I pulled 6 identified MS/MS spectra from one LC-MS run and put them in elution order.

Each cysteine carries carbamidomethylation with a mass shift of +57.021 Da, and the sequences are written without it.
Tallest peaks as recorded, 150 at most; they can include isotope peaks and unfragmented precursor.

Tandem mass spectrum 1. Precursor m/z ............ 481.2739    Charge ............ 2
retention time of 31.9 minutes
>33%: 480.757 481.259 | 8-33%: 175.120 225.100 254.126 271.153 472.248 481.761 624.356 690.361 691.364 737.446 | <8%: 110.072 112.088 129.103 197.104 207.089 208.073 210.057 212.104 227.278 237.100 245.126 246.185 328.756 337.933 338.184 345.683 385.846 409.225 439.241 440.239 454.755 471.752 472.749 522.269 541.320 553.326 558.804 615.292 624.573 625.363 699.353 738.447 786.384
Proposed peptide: SHLAIHQR
Reliability: 99%
Elemental formula: C41H68N16O11
Mass error: +8.2 ppm
Explained intensity: 25%
From protein: Zinc finger protein 316 (ZNF316, A6NFI3)
Position in protein: 386-393
Stretches of unproven order: S1-H2, H6-Q7
Interpreted peaks:
175.120: y1+
440.239: y3+
553.326: y4+
624.356: y5+
737.446: y6+
225.100: b2+
338.184: b3+
409.225: b4+
207.089: b2-H2O+
197.104: a2+
110.072: imm. H
112.088: imm. R-NH3
625.363: y5+ M+1
738.447: y6+ M+1

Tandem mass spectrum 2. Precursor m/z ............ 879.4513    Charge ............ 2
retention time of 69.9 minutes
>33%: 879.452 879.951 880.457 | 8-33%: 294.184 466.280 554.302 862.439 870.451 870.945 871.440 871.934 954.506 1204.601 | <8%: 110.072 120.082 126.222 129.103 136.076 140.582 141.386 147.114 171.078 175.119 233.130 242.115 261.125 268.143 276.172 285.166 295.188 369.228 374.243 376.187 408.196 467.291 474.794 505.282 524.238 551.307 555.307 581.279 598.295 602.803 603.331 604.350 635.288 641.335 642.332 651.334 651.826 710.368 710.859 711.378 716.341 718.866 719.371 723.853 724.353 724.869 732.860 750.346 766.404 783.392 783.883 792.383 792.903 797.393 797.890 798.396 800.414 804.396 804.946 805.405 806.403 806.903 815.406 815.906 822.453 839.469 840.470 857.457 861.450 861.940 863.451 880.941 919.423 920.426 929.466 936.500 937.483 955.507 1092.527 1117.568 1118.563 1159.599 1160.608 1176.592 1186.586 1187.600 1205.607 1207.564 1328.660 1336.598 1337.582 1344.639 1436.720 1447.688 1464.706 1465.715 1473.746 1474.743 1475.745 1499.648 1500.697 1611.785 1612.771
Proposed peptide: QRPSEIKDYSPYFK
Reliability: 99%
Elemental formula: C81H120N20O24
Mass error: +5.5 ppm
Explained intensity: 80%
From protein: Keratin, type I cytoskeletal 16 (KRT16, P08779)
Position in protein: 156-169
Stretches of unproven order: P3-E5
Interpreted peaks:
147.114: y1+
294.184: y2+
554.302: y4+
641.335: y5+
804.396: y6+
919.423: y7+
1160.608: y9+
1473.746: y12+
815.406: y13++
285.166: b2+
598.295: b5+
711.378: b6+
839.469: b7+
954.506: b8+
1117.568: b9+
1204.601: b10+
602.803: b10++
651.334: b11++
1464.706: b12+
732.860: b12++
1611.785: b13+
806.403: b13++
129.103: y1-H2O+
276.172: y2-H2O+
1612.771: y13-NH3+
268.143: b2-NH3+
581.279: b5-NH3+
822.453: b7-NH3+
936.500: b8-H2O+
937.483: b8-NH3+
1186.586: b10-H2O+
1447.688: b12-NH3+
723.853: b12-H2O++
797.393: b13-H2O++
1436.720: a12+
870.451: prec-H2O++
870.945: prec-NH3++
879.452: prec++
233.130: PY-CO internal
261.125: PY internal
408.196: PYF internal
120.082: imm. F
136.076: imm. Y
295.188: y2+ M+1
555.307: y4+ M+1
724.353: b12-H2O++ M+1
797.890: b13-H2O++ M+1
798.396: b13-H2O++ M+2
805.405: y6+ M+1
806.903: b13++ M+1
815.906: y13++ M+1
840.470: b7+ M+1
871.440: prec-NH3++ M+1
871.934: prec-NH3++ M+2
879.951: prec++ M+1
880.457: prec++ M+2
920.426: y7+ M+1
955.507: b8+ M+1
1118.563: b9+ M+1
1205.607: b10+ M+1
1465.715: b12+ M+1
1474.743: y12+ M+1
1475.745: y12+ M+2

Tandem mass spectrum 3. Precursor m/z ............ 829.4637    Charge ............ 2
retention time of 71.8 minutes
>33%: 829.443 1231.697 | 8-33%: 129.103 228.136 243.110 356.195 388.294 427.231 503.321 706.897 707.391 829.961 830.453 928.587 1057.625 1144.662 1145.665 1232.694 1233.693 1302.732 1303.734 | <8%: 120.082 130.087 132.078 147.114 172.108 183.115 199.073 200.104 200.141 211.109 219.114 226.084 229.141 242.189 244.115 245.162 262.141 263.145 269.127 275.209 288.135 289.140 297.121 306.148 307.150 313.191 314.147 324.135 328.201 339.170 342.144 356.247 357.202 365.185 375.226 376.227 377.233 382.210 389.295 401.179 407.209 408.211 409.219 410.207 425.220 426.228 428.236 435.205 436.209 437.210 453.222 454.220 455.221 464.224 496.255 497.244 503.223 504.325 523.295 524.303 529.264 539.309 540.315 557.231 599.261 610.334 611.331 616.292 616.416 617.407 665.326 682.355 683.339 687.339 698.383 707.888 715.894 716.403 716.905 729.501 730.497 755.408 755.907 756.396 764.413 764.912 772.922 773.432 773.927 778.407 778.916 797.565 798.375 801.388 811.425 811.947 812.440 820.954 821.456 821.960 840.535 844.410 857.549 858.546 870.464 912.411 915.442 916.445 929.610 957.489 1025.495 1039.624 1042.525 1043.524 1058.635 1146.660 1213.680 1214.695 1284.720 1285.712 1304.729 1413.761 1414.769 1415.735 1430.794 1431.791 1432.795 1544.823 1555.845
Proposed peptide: INQQENSLTLEKLK
Reliability: 90%
Elemental formula: C71H124N20O25
Mass error: +4.9 ppm
Explained intensity: 28%
From protein: Centromere protein F (CENPF, P49454)
Position in protein: 544-557
Stretches of unproven order: Q4-E11, K12-L13
Interpreted peaks:
147.114: y1+
388.294: y3+
1302.732: y11+
1430.794: y12+
715.894: y12++
1544.823: y13+
772.922: y13++
228.136: b2+
356.195: b3+
129.103: y1-H2O+
130.087: y1-NH3+
242.189: y2-H2O+
1284.720: y11-H2O+
1413.761: y12-NH3+
706.897: y12-H2O++
707.391: y12-NH3++
764.413: y13-NH3++
211.109: b2-NH3+
339.170: b3-NH3+
200.141: a2+
328.201: a3+
820.954: prec-NH3++
229.141: b2+ M+1
357.202: b3+ M+1
389.295: y3+ M+1
707.888: y12-NH3++ M+1
764.912: y13-NH3++ M+1
821.456: prec-NH3++ M+1
821.960: prec-NH3++ M+2
1285.712: y11-H2O+ M+1
1303.734: y11+ M+1
1304.729: y11+ M+2
1414.769: y12-NH3+ M+1
1431.791: y12+ M+1
1432.795: y12+ M+2

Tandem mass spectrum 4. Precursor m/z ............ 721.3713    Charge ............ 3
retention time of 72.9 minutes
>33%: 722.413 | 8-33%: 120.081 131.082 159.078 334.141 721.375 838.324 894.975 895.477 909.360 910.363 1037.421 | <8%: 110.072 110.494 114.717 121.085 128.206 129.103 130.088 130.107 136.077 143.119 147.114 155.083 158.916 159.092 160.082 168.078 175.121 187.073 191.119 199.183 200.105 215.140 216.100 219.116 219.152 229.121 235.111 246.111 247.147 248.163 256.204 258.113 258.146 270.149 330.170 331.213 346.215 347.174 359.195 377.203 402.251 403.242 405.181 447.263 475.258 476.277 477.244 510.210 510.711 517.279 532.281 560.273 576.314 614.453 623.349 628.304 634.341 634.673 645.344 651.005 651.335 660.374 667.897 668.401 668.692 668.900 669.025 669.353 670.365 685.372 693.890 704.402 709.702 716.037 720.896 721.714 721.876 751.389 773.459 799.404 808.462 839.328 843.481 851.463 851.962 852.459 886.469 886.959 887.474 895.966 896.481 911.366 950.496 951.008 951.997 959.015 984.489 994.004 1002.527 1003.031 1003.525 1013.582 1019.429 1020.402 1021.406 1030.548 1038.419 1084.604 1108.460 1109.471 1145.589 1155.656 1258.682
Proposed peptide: SASQSSLDKLDQELKEQQK
Reliability: 99%
Elemental formula: C89H152N26O36
Mass error: +2.7 ppm
Explained intensity: 24%
From protein: C-Jun-amino-terminal kinase-interacting protein 4 (SPAG9, O60271)
Position in protein: 728-746
Stretches of unproven order: S1-A2, S6-D8, D11-E13, E16-Q18
Interpreted peaks:
147.114: y1+
532.281: y4+
660.374: y5+
773.459: y6+
1145.589: y9+
1258.682: y10+
693.890: y11++
851.463: y14++
894.975: y15++
959.015: y16++
1002.527: y17++
159.078: b2+
246.111: b3+
129.103: y1-H2O+
130.088: y1-NH3+
258.146: y2-NH3+
685.372: y11-NH3++
886.469: y15-NH3++
950.496: y16-NH3++
994.004: y17-NH3++
131.082: a2+
721.375: prec+++
130.107: y1-H2O+ M+1
160.082: b2+ M+1
721.714: prec+++ M+1
851.962: y14++ M+1
852.459: y14++ M+2
895.477: y15++ M+1
1003.031: y17++ M+1
1003.525: y17++ M+2

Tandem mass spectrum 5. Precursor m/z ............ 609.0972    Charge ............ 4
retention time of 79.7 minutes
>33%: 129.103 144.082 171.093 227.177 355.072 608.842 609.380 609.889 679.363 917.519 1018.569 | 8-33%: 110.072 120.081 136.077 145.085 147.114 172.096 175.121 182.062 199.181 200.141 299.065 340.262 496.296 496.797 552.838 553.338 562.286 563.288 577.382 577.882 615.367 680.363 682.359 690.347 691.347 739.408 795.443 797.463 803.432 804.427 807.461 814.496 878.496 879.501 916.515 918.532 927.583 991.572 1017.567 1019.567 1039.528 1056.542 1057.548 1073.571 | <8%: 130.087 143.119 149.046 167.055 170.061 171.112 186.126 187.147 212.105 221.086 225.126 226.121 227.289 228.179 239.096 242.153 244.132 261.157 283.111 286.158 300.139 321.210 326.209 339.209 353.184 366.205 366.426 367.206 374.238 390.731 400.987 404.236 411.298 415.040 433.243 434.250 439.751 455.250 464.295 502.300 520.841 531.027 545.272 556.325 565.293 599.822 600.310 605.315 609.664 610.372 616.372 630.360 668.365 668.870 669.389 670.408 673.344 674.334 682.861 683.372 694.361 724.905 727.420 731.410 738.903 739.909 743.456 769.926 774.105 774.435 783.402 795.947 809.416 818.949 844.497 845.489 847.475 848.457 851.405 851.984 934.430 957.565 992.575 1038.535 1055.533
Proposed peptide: LGQRTIQVENSHLILTGAGALNK
Reliability: 90%
Elemental formula: C105H181N33O33
Mass error: +4.0 ppm
Explained intensity: 14%
From protein: Acetyl-CoA carboxylase 1 (ACACA, Q13085)
Position in protein: 1834-1856
Stretches of unproven order: Q3-T5, I6-Q7, V8-H12, G17-A18, G19-A20
Interpreted peaks:
147.114: y1+
261.157: y2+
374.238: y3+
502.300: y5+
630.360: y7+
731.410: y8+
366.205: y8++
844.497: y9+
957.565: y10+
818.949: y16++
774.105: y22+++
171.112: b2+
556.325: b5+
797.463: b7+
682.359: b12++
455.250: b12+++
738.903: b13++
795.443: b14++
851.984: b15++
129.103: y1-H2O+
130.087: y1-NH3+
244.132: y2-NH3+
390.731: b7-NH3++
605.315: b11-NH3++
673.344: b12-H2O++
143.119: a2+
110.072: imm. H
682.861: b12++ M+1
739.408: b13++ M+1
739.909: b13++ M+2
774.435: y22+++ M+1
795.947: b14++ M+1

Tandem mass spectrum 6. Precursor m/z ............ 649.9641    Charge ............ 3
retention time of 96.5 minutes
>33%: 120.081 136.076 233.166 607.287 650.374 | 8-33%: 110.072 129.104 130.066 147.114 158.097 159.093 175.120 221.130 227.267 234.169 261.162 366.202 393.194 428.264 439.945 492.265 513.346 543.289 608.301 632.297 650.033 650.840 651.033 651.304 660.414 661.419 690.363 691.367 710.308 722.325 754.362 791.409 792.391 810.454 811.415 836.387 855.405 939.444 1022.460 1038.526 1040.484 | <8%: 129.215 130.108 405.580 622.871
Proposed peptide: LFSMENWGGATFDVAM[+15.9949]R
Reliability: 99%
Elemental formula: C86H126N22O26S2
Mass error: +2.5 ppm
Explained intensity: 47%
From protein: Pyruvate carboxylase, mitochondrial (PC, P11498)
Position in protein: 601-617
Stretches of unproven order: L1-F2, S3-N6, A15-M16
Interpreted peaks:
175.120: y1+
393.194: y3+
492.265: y4+
607.287: y5+
754.362: y6+
855.405: y7+
1040.484: y10+
261.162: b2+
722.325: b6+
1022.460: b9+
428.264: y4-CH4SO+
543.289: y5-CH4SO+
690.363: y6-CH4SO+
791.409: y7-CH4SO+
233.166: a2+
120.081: imm. F
159.093: imm. W
234.169: a2+ M+1
691.367: y6-CH4SO+ M+1

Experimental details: Sample species: Homo sapiens. The proteins were cleaved with trypsin. Note that the data were acquired on Q Exactive with HCD fragmentation.